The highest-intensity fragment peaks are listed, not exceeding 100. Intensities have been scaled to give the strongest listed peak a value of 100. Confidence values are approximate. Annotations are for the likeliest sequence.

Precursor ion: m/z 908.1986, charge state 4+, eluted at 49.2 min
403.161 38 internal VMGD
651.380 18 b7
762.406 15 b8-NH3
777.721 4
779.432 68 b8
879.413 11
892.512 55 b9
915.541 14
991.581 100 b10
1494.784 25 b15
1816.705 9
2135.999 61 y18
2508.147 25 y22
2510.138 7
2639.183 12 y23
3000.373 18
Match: VPLGANVQIVMGDVTPASDLHHPFHLHGYDFFV
Probability correct: 0.60

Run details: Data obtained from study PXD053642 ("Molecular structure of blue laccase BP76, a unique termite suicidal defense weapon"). Organism(s): Neocapritermes taracua. Experimental condition: material: purified blue laccase BP76 protein; extract: LysC and trypsin digest. Peptides were produced with trypsin as the protease. MS used: timsTOF SCP.